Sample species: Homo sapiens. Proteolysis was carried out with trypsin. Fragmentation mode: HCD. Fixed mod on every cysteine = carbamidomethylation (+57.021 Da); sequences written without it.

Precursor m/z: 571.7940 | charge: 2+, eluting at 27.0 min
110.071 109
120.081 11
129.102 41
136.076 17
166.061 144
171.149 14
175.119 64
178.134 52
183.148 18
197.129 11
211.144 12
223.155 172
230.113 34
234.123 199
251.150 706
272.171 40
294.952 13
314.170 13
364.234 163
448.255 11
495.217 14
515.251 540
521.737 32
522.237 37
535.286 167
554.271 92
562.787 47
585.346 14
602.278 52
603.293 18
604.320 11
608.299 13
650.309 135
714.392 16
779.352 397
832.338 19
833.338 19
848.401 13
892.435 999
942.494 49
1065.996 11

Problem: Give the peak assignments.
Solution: 175.119 -> y1 +R, 448.255 -> y4 +ATT, 535.286 -> y5 +S, 650.309 -> y6 +D, 779.352 -> y7 +E, 892.435 -> y8 +L, 515.251 -> y9²⁺ +H, 251.150 -> b2 +LH, 364.234 -> b3 +L, 608.299 -> b5 +ED, 223.155 -> a2, 562.787 -> precursor-H2O²⁺, 495.217 -> int HLED, 110.071 -> immonium H

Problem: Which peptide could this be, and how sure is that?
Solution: LHLEDSATTR
Match confidence: 0.99

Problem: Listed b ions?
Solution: b2, b3 and b5.